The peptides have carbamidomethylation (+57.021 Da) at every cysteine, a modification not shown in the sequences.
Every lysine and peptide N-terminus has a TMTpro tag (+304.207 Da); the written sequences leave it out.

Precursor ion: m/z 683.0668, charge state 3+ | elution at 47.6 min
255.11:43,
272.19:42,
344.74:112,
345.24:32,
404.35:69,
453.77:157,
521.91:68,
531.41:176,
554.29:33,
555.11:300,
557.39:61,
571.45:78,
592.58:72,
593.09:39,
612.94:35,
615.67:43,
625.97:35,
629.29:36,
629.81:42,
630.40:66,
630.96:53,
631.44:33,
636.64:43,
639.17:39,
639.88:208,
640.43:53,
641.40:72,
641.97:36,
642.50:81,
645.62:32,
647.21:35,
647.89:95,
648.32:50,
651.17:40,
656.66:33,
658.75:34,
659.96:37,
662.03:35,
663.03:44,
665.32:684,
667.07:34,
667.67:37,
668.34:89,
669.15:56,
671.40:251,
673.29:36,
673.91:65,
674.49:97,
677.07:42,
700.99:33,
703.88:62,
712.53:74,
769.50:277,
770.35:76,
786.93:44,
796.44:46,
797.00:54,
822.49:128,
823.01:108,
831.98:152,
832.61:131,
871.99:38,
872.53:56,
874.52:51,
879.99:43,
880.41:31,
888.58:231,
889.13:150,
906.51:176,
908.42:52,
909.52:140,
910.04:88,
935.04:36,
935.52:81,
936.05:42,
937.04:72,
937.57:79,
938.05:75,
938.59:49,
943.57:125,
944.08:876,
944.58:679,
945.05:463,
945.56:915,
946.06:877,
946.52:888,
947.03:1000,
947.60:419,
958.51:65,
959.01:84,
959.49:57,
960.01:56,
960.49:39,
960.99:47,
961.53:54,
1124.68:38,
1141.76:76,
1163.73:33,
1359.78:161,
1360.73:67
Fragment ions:
y_2 +PR: 272.19
y_6: 641.40
y_7 +A: 712.53
y_8 +G: 769.50
y_9 +H: 906.51
y_9++: 453.77
y_12 +ASV: 1163.73
y_14 +PV: 1359.78
y_16++ +GR: 786.93
y_17++ +A: 822.49
b_1 +V: 404.35
b_4++ +AGR: 344.74
b_9: 1141.76
b_9++: 571.45
b_10++ +H: 639.88
b_11++ +G: 668.34
b_14++ +AGQ: 796.44
b_14+++: 531.41
b_15++ +A: 831.98
b_15+++: 555.11
b_16++ +L: 888.58
b_17++ +P: 937.04
b_4-NH3 or y_14-H2O++: 671.40
y_8 isotope: 770.35
y_14 isotope: 1360.73
Possible peptides:
1. VAGRPVASVHGAGQALPR (firm)
Mods: only the fixed ones | Molecular formula: C83[13C]7H152N28[15N]2O24 | Calculated monoisotopic mass: 2046.1771 Da | Mass error: +0.7 ppm | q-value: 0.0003 | Protein match: SgaA-like protein (KY5_5982c, A0A291QGR2) | Position in protein: 205-222 | Taxon: Streptomyces formicae | Order taken from the database: G3-R4, P5-V6, A7-V9, G13-Q14

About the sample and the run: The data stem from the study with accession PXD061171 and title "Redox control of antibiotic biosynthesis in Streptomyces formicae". organism=Streptomyces formicae. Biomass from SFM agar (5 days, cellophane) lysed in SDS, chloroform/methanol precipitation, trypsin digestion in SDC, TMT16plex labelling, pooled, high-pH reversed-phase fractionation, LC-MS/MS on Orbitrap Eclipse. Recorded for this sample: material: whole-cell biomass; medium: SFM agar; time: 5 days growth. Digestion of the proteins employed trypsin. These are CID spectra acquired on Orbitrap Eclipse. Low-resolution MS/MS; allow 0.5 m/z on fragment masses.